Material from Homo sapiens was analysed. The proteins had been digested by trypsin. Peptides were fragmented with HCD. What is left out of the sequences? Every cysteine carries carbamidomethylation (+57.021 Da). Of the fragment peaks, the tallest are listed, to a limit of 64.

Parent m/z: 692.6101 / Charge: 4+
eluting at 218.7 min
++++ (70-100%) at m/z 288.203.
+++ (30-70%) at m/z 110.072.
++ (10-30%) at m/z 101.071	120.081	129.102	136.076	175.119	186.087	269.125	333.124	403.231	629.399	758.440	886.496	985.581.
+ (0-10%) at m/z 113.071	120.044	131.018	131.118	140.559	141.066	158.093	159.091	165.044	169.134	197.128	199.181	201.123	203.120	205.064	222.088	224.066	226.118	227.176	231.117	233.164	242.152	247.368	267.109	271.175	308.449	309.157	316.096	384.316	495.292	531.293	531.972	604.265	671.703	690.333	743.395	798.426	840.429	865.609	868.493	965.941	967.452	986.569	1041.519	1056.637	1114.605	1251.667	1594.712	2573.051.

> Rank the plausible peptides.
1) M(+15.99)GQIIQYDKFYIHEVQELIDIR - almost certain

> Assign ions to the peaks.
y1 = 175.119; y2 = 288.203; y3 = 403.231; y5 = 629.399; y6 = 758.440; y7 = 886.496; y9 = 1114.605; y10 = 1251.667; b2 = 205.064; b3 = 333.124; y1-17 = 158.093; y2-17 = 271.175; y7-18 = 868.493; b2-64 = 141.066; b3-64 = 269.125; b3-17 = 316.096; b5-64 = 495.292; int. GQ = 186.087; int. II-28 = 199.181; int. II = 227.176; int. QI = 242.152; int. HE = 267.109; imm Q = 101.071; imm H = 110.072; imm F = 120.081; imm Y = 136.076